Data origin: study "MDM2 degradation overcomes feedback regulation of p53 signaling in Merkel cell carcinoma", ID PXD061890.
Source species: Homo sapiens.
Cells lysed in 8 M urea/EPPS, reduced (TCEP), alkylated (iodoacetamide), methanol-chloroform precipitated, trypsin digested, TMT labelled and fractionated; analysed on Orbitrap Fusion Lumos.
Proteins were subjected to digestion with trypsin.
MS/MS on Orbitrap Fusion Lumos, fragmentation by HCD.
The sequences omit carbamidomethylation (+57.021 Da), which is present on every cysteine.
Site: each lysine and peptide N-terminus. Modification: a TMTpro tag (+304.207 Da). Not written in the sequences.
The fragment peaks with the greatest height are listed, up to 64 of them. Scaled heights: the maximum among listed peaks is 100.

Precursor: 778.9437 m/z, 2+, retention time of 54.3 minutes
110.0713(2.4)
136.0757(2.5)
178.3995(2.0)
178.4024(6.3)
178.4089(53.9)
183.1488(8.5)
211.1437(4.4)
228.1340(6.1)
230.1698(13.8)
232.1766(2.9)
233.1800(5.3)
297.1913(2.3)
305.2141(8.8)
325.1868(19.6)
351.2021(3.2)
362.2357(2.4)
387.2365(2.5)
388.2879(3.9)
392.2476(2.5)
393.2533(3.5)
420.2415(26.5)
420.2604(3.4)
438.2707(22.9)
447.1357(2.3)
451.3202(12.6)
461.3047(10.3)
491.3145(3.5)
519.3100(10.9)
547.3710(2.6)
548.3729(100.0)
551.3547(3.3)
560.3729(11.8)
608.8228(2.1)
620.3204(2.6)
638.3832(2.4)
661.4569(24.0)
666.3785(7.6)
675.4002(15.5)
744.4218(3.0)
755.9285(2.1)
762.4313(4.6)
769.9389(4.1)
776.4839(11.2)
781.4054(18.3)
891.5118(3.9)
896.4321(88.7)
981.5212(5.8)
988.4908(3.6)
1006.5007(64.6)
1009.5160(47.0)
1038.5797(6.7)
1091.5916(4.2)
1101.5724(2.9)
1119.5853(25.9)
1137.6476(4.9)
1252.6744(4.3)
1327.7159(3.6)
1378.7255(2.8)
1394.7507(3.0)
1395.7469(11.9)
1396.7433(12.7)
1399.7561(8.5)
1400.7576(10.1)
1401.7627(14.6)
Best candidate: DVFDDIPK [high, 99%]
Intensity explained: 51%; Backbone bonds with an ion: 7 of 7; Protein's organism: Homo sapiens; Measured neutral mass: 1555.873 Da; Residues whose order the peaks leave open: none
Peak annotations:
110.0713(2.4) <?>
136.0757(2.5) <?>
178.3995(2.0) <?>
178.4024(6.3) <?>
178.4089(53.9) <?>
183.1488(8.5) <internal IP-CO>
211.1437(4.4) <internal IP>
228.1340(6.1) <?>
230.1698(13.8) <?>
232.1766(2.9) <?>
233.1800(5.3) <?>
297.1913(2.3) <?>
305.2141(8.8) <cleaved tag>
325.1868(19.6) <?>
351.2021(3.2) <?>
362.2357(2.4) <?>
387.2365(2.5) <?>
388.2879(3.9) <?>
392.2476(2.5) <a_1>
393.2533(3.5) <?>
420.2415(26.5) <b_1>
420.2604(3.4) <?>
438.2707(22.9) <?>
447.1357(2.3) <?>
451.3202(12.6) <y_1>
461.3047(10.3) <?>
491.3145(3.5) <a_2>
519.3100(10.9) <b_2>
547.3710(2.6) <?>
548.3729(100.0) <y_2>
551.3547(3.3) <?>
560.3729(11.8) <?>
608.8228(2.1) <?>
620.3204(2.6) <?>
638.3832(2.4) <a_3>
661.4569(24.0) <y_3>
666.3785(7.6) <b_3>
675.4002(15.5) <?>
744.4218(3.0) <?>
755.9285(2.1) <?>
762.4313(4.6) <?>
769.9389(4.1) <precursor-H2O++>
776.4839(11.2) <y_4>
781.4054(18.3) <b_4>
891.5118(3.9) <y_5>
896.4321(88.7) <b_5>
981.5212(5.8) <a_6>
988.4908(3.6) <?>
1006.5007(64.6) <?>
1009.5160(47.0) <b_6>
1038.5797(6.7) <y_6>
1091.5916(4.2) <?>
1101.5724(2.9) <?>
1119.5853(25.9) <?>
1137.6476(4.9) <y_7>
1252.6744(4.3) <?>
1327.7159(3.6) <?>
1378.7255(2.8) <?>
1394.7507(3.0) <?>
1395.7469(11.9) <?>
1396.7433(12.7) <?>
1399.7561(8.5) <?>
1400.7576(10.1) <?>
1401.7627(14.6) <?>